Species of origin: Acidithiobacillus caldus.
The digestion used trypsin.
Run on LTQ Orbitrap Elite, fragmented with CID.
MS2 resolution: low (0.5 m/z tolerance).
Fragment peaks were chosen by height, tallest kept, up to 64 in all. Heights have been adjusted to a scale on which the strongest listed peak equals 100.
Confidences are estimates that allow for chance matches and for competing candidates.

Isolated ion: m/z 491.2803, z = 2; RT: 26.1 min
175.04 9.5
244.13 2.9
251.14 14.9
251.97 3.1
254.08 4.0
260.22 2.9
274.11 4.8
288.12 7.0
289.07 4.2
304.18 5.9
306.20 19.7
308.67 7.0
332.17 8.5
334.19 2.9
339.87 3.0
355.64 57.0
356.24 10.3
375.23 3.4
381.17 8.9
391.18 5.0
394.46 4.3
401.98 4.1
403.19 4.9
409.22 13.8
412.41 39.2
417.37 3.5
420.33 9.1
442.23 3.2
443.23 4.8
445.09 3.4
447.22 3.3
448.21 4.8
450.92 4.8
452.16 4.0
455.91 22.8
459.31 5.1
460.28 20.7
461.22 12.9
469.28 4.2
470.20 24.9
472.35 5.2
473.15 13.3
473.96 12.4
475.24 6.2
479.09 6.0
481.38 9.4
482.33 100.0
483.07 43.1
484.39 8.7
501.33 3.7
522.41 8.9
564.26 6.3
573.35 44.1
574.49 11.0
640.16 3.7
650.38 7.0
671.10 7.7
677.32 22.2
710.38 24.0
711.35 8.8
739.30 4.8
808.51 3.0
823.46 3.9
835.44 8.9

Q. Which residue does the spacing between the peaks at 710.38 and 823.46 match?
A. The interval measures 113.08 and matches leucine or isoleucine (L/I), residue mass 113.08.

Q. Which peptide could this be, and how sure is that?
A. {"ASLHIQGGAK": "high, 99%"}

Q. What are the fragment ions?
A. 332.17 [y4]; 460.28 [y5]; 573.35 [y6]; 710.38 [y7]; 355.64 [y7^2+]; 823.46 [y8]; 412.41 [y8^2+]; 455.91 [y9^2+]; 409.22 [b4]; 522.41 [b5]; 650.38 [b6]; 835.44 [b9]; 442.23 [y5-H2O]; 443.23 [y5-NH3]; 254.08 [b3-H2O]; 391.18 [b4-H2O]; 244.13 [a3]; 381.17 [a4]; 482.33 [prec-H2O^2+]; 574.49 [y6 13C]; 711.35 [y7 13C]

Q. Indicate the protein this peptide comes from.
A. Type I glyceraldehyde-3-phosphate dehydrogenase (BAE27_14765, A0A1E7YJ75), residues 109 to 118; it is shared, with other genes numbering 1.

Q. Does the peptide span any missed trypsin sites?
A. There are none.

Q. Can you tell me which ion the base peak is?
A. m/z 482.33 corresponds to prec-H2O^2+, i.e. the whole peptide after loss of water.

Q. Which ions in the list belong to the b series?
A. b4, b5, b6 and b9.